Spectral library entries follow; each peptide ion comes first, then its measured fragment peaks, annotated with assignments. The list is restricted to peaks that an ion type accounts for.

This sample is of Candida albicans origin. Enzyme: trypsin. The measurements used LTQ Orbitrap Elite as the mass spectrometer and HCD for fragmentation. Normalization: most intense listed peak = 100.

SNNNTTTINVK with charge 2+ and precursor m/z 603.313
BEGIN PEAKS
1. [129.103, 100] y1-H2O
2. [130.087, 46] y1-NH3
3. [147.114, 95] y1
4. [174.088, 14] a2
5. [184.072, 23] b2-H2O
6. [185.057, 34] b2-NH3
7. [202.084, 94] b2
8. [216.099, 17] internal NT
9. [228.135, 15] internal IN
10. [229.095, 39] internal NN
11. [246.182, 31] y2
12. [299.100, 24] b3-NH3
13. [316.126, 12] b3
14. [329.182, 18] internal TIN
15. [343.199, 23] y3-NH3
16. [360.227, 80] y3
17. [473.311, 38] y4
18. [574.360, 48] y5
19. [675.407, 69] y6
20. [776.462, 41] y7
21. [873.474, 15] y8-NH3
22. [890.502, 24] y8
23. [987.520, 19] y9-NH3
24. [1004.548, 26] y9
END PEAKS
Assignment confidence: very strong

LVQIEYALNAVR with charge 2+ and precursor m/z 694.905
BEGIN PEAKS
1. [101.072, 67] Q immonium
2. [102.056, 19] E immonium
3. [136.077, 100] Y immonium
4. [175.120, 40] y1
5. [185.166, 72] a2
6. [213.161, 45] b2
7. [299.173, 9] internal ALN
8. [341.221, 67] b3
9. [459.273, 13] y4
10. [572.359, 18] y5
11. [579.821, 14] y10-H2O++
12. [643.393, 24] y6
13. [806.459, 35] y7
14. [918.476, 13] y8-NH3
15. [935.502, 60] y8
16. [1048.587, 38] y9
17. [1176.639, 20] y10
END PEAKS
Assignment confidence: very strong

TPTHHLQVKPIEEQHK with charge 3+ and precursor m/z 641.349
BEGIN PEAKS
1. [101.072, 7] Q immonium
2. [101.108, 4] K immonium
3. [110.072, 51] H immonium
4. [129.103, 100] y1-H2O
5. [130.087, 8] y1-NH3
6. [147.114, 13] y1
7. [171.114, 13] a2
8. [183.150, 14] internal PI-CO
9. [199.109, 8] b2
10. [211.146, 5] internal PI
11. [223.156, 4] internal HL-CO
12. [228.172, 7] internal VK
13. [239.115, 4] internal TH
14. [242.152, 5] internal LQ
15. [251.152, 7] internal HL
16. [266.162, 10] y2-H2O
17. [275.126, 6] internal HH
18. [284.173, 16] y2
19. [340.190, 5] internal PIE
20. [376.175, 5] internal THH
21. [379.211, 4] internal HLQ
22. [394.221, 5] y3-H2O
23. [395.210, 3] y3-NH3
24. [408.214, 15] b7++
25. [412.231, 4] y3
26. [431.727, 3] y7-H2O++
27. [437.215, 4] b4
28. [440.732, 18] y7++
29. [469.231, 4] internal PIEE
30. [478.278, 4] internal HLQV
31. [541.275, 6] y4
32. [574.277, 7] b5
33. [597.289, 5] internal PIEEQ
34. [607.666, 4] y15+++
35. [652.311, 3] y5-H2O
36. [670.317, 12] y5
37. [687.360, 9] b6
38. [714.371, 4] internal PTHHLQ
39. [743.417, 11] y12++
40. [783.403, 7] y6
41. [797.409, 4] b7-H2O
42. [811.946, 5] y13++
43. [815.422, 15] b7
44. [880.457, 58] y7
45. [914.489, 13] b8
46. [1008.551, 5] y8
47. [1042.577, 4] b9
END PEAKS
Assignment confidence: very strong

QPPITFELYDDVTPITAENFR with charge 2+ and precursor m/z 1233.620
BEGIN PEAKS
1. [101.072, 8] a1
2. [120.082, 12] F immonium
3. [136.076, 8] Y immonium
4. [175.120, 21] y1
5. [183.150, 97] internal PI-CO
6. [198.125, 16] a2
7. [208.109, 100] b2-H2O
8. [209.093, 32] b2-NH3
9. [211.146, 20] internal PI
10. [215.140, 8] internal IT
11. [221.129, 9] internal TF-CO
12. [226.120, 8] b2
13. [249.124, 11] internal TF
14. [277.119, 7] internal FE
15. [294.183, 61] internal PIT-H2O
16. [305.162, 7] b3-H2O
17. [306.146, 19] b3-NH3
18. [312.194, 44] internal PIT
19. [322.190, 9] y2
20. [378.168, 19] internal TFE
21. [390.204, 7] internal FEL
22. [419.236, 17] b4-NH3
23. [436.231, 20] y3
24. [459.264, 8] internal PITF
25. [491.253, 7] internal ITFE
26. [520.280, 70] b5-NH3
27. [565.275, 11] y4
28. [588.306, 14] internal PITFE
29. [636.316, 19] y5
30. [667.349, 9] b6-NH3
31. [685.365, 7] internal PPITFE
32. [701.389, 7] internal PITFEL
33. [737.363, 27] y6
34. [795.408, 10] b7-H2O
35. [796.394, 25] b7-NH3
36. [909.475, 7] b8-NH3
37. [930.468, 7] y8-NH3
38. [947.500, 92] y8
39. [1048.551, 46] y9
40. [1147.617, 37] y10
41. [1169.583, 7] y20++
42. [1170.091, 17] y20++ iso1
43. [1224.623, 77] precursor-H2O++
44. [1262.646, 37] y11
45. [1301.604, 7] b11-H2O
46. [1377.674, 41] y12
47. [1540.740, 61] y13
48. [1653.822, 34] y14
49. [1782.870, 26] y15
50. [1929.943, 24] y16
51. [2241.131, 30] y19
END PEAKS
Assignment confidence: very strong